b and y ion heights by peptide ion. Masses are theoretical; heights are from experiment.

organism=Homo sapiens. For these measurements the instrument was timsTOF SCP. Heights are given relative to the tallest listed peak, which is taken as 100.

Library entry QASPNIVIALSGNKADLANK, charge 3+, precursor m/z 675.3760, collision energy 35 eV
287.135,78.9 = b3
332.193,33.9 = y3
560.304,37.6 = y5
565.812,8.3 = y11++
657.872,100.0 = y13++
707.407,84.4 = y14++
759.436,87.2 = y7
873.479,63.3 = y8

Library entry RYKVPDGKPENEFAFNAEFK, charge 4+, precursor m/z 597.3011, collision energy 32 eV
274.171,50.0 = b4++
294.181,25.9 = y2
322.698,82.8 = b5++
378.190,66.7 = y6++
380.211,82.8 = b6++
408.722,14.4 = b7++
423.224,85.6 = y3
448.267,89.1 = b3
521.296,100.0 = b9++
547.335,64.9 = b4
585.817,66.1 = b10++
608.304,32.2 = y5
642.838,35.6 = b11++
673.307,48.9 = y11++
707.360,70.1 = b12++
721.833,39.1 = y12++
755.372,39.1 = y6
816.412,25.9 = b14++
816.436,40.2 = b7
826.409,88.5 = y7
871.905,48.3 = y15++
920.431,45.4 = y16++
944.531,35.6 = b8
973.478,53.5 = y8
1442.659,25.9 = y12

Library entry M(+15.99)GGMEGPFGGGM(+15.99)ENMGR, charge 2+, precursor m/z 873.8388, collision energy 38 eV
262.086,100.0 = b3
363.181,44.6 = y3
393.126,58.7 = b4
477.224,57.1 = y4
522.169,53.7 = b5
579.190,18.6 = b6
606.266,27.1 = y5
753.302,32.8 = y6
810.323,27.7 = y7
823.311,36.2 = b8
867.345,41.8 = y8
880.333,44.6 = b9
924.366,13.0 = y9
937.354,30.5 = b10
994.376,10.2 = b11
1071.435,55.4 = y10
1168.487,40.7 = y11
1225.509,54.8 = y12

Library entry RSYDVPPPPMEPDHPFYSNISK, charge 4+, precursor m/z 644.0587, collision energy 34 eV
234.145,12.3 = y2
347.229,8.9 = y3
356.187,12.8 = y6++
359.680,34.4 = b6++
407.204,17.3 = b3
461.272,12.2 = y4
522.231,52.8 = b4
548.304,5.6 = y5
621.299,100.0 = b5
635.300,9.5 = b11++
652.817,12.2 = y11++
711.367,3.0 = y6
717.338,8.3 = y12++
718.352,8.5 = b6
815.405,11.8 = b7
831.385,11.5 = y14++
858.436,8.2 = y7
879.911,24.9 = y15++
928.438,24.3 = y16++
955.488,15.2 = y8
1013.462,10.7 = b17++
1092.547,13.5 = y9
1304.627,7.3 = y11

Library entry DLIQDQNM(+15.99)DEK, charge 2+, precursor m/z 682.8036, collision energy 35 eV
229.118,96.0 = b2
276.155,55.3 = y2
342.202,50.0 = b3
391.182,100.0 = y3
470.261,33.3 = b4
538.218,34.0 = y4
585.288,92.0 = b5
652.261,25.3 = y5
713.346,30.0 = b6
780.319,70.7 = y6
895.346,89.4 = y7
974.425,36.7 = b8
1023.405,88.7 = y8
1136.489,34.0 = y9

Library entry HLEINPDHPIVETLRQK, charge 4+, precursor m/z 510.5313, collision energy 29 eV
251.150,45.8 = b2
275.171,11.3 = y2
304.164,13.6 = b5++
323.206,21.0 = y5++
380.193,62.7 = b3
387.727,31.5 = y6++
431.272,37.3 = y3
437.261,31.2 = y7++
478.733,50.8 = b8++
493.277,100.0 = b4
493.803,26.0 = y8++
527.259,28.6 = b9++
542.330,58.3 = y9++
544.357,47.3 = y4
583.801,91.8 = b10++
607.320,48.2 = b5
610.859,30.9 = y10++
633.336,32.6 = b11++
645.404,75.7 = y5
668.373,27.7 = y11++
697.857,24.7 = b12++
704.373,10.5 = b6
716.899,35.4 = y12++
748.381,9.3 = b13++
773.920,9.0 = y13++
774.447,69.2 = y6
819.400,57.5 = b7
830.462,11.6 = y14++
873.515,61.4 = y7
882.973,2.9 = b15++
894.984,11.9 = y15++
956.458,10.8 = b8
986.599,18.1 = y8
1083.652,15.3 = y9
1220.711,6.3 = y10

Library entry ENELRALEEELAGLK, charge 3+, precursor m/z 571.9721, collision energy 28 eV
317.218,55.6 = y3
357.182,67.9 = b6++
388.255,62.9 = y4
444.737,16.1 = y8++
478.246,100.0 = b8++
486.219,48.1 = b4
501.340,33.3 = y5
542.767,67.9 = b9++
607.288,51.9 = b10++
614.848,40.1 = y11++
630.382,56.2 = y6
671.390,63.6 = y12++
713.358,50.6 = b6
735.912,66.7 = y13++
759.425,53.1 = y7
792.933,75.9 = y14++
888.467,44.4 = y8
955.484,49.4 = b8
1213.570,38.9 = b10

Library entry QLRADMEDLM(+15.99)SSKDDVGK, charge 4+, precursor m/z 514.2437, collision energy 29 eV
303.203,44.4 = y3
418.211,100.0 = y8++
469.288,71.4 = b4
491.729,37.6 = y9++
533.257,22.2 = y5
584.315,39.7 = b5
605.785,68.3 = y11++
661.352,23.8 = y6
715.356,25.9 = b6
748.384,25.9 = y7
835.416,4.8 = y8

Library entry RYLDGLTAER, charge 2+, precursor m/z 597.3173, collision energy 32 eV
304.162,72.8 = y2
375.199,61.4 = y3
433.256,50.0 = b3
548.283,55.7 = b4
589.330,50.6 = y5
605.304,58.8 = b5
646.352,53.8 = y6
718.388,32.9 = b6
761.379,72.2 = y7
819.436,38.6 = b7
874.463,68.4 = y8
890.473,100.0 = b8
1019.516,15.2 = b9
1037.526,31.6 = y9

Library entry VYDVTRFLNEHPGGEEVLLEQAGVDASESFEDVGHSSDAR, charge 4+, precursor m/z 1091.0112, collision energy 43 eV
378.166,64.6 = b3
472.215,64.6 = y9++
653.787,71.4 = y12++
687.844,100.0 = b11++
729.327,28.0 = y7
828.396,31.1 = y8
932.901,54.6 = y18++
968.419,65.8 = y19++
1028.510,47.2 = b18++
1219.534,48.4 = y11

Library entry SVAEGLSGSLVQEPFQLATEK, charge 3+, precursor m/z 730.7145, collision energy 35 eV
276.155,8.7 = y2
377.203,77.9 = y3
387.187,41.4 = b4
448.240,24.0 = y4
467.256,65.4 = y8++
557.293,100.0 = b6
561.324,54.8 = y5
689.383,75.0 = y6
701.346,51.9 = b8
788.378,64.4 = b9
817.425,58.6 = y15++
836.451,50.0 = y7
933.504,45.2 = y8
1062.547,37.5 = y9

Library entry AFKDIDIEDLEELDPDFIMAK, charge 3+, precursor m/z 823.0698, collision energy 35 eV
349.190,48.5 = y3
411.215,48.5 = y7++
462.235,35.9 = b4
462.274,30.7 = y4
468.728,75.3 = y8++
524.253,43.3 = b9++
575.319,39.4 = b5
580.795,100.0 = b10++
589.792,57.1 = y10++
609.343,33.3 = y5
645.317,50.6 = b11++
654.313,35.1 = y11++
690.346,29.4 = b6
709.838,80.5 = b12++
710.855,91.4 = y12++
724.370,16.5 = y6
766.380,37.7 = b13++
803.430,54.1 = b7
821.423,55.9 = y7
823.893,29.9 = b14++
832.890,32.9 = y14++
929.933,10.4 = b16++
932.472,17.3 = b8
936.450,63.6 = y8
1047.499,20.8 = b9
1049.534,58.0 = y9
1125.048,26.4 = y19++
1160.583,5.2 = b10
1178.576,3.9 = y10
1307.619,17.7 = y11
1418.669,17.7 = b12

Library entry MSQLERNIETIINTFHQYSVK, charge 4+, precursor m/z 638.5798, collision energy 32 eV
347.138,50.3 = b3
373.187,51.7 = b6++
381.201,85.9 = y6++
430.208,65.8 = b7++
454.735,69.8 = y7++
486.750,19.5 = b8++
496.277,67.8 = y4
505.259,76.5 = y8++
601.795,80.5 = b10++
618.822,51.7 = y10++
624.335,42.9 = y5
725.888,100.0 = y12++
745.366,38.9 = b6
761.394,75.1 = y6
790.409,49.7 = y13++
822.425,27.5 = b14++
859.409,20.1 = b7
908.462,30.9 = y7
972.493,32.9 = b8
1009.510,17.4 = y8
1123.553,65.1 = y9
1236.637,47.7 = y10

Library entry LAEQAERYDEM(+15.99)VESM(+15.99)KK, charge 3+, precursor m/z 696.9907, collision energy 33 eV
314.171,62.4 = b3
422.243,55.8 = y3
442.230,57.0 = b4
509.275,38.8 = y4
513.267,30.3 = b5
603.275,44.2 = b10++
638.318,31.5 = y5
642.309,58.8 = b6
676.793,27.9 = b11++
724.331,47.9 = y11++
737.386,51.5 = y6
788.853,60.6 = y12++
790.849,54.0 = b13++
824.371,58.2 = y13++
888.401,78.2 = y14++
952.922,100.0 = y15++
988.440,49.1 = y16++
1013.464,14.6 = y8